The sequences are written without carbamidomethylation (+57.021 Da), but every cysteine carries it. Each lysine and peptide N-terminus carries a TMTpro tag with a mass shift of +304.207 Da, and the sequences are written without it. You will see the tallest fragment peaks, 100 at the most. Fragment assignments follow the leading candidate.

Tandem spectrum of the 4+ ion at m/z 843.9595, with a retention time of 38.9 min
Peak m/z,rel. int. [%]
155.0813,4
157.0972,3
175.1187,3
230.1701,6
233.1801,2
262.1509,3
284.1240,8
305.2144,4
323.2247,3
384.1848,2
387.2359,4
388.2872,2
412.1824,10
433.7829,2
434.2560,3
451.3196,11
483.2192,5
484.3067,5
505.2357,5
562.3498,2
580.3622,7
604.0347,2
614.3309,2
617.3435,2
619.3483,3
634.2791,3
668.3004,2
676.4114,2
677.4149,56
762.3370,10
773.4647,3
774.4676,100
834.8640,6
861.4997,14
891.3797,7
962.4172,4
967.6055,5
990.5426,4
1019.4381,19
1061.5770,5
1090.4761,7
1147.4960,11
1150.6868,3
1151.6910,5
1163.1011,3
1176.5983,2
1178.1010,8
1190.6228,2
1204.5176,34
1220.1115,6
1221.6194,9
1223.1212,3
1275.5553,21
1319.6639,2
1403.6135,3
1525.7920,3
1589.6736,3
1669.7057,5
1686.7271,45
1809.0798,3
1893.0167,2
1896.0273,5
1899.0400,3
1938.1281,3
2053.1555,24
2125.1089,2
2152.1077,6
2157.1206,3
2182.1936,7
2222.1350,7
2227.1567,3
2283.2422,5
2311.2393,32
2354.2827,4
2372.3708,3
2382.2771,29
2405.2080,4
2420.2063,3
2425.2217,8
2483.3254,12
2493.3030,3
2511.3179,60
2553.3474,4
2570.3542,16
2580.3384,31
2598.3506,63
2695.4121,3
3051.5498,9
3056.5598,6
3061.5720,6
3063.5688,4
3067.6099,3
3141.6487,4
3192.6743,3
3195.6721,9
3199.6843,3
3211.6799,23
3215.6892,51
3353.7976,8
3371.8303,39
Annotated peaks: cleaved tag = 305.2144; b2^2 = 433.7829; b1 = 434.2560; y1 = 451.3196; b3^2 = 484.3067; y2-H2O = 562.3498; y2 = 580.3622; b8^3 = 604.0347; y3 = 677.4149; y4 = 774.4676; y5 = 861.4997; b3 = 967.6055; y6 = 990.5426; y7 = 1061.5770; b5 = 1151.6910; y8 = 1190.6228; y9 = 1319.6639; y14 = 2222.1350
Rank 1: EKTPSPKEEDEEAESPPEK, probability 99%
Molecular formula: C122[13C]28H242N26[15N]8O51
Bond coverage: 14 of 18
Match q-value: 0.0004
Neutral mass: 3371.809 Da
Residues whose order the peaks leave open: P4-S5, P6-E8, E9-D10

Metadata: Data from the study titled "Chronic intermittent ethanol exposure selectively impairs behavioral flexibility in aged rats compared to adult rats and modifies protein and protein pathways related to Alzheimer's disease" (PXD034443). Sample species: Rattus norvegicus. Conditions of this sample: material: hippocampus; time: young adult (8 weeks old at start); tmt mix: ethanol gavage and water gavage rats; fraction: 19. Proteins were subjected to digestion with trypsin. The experiment used Q Exactive HF as its mass spectrometer.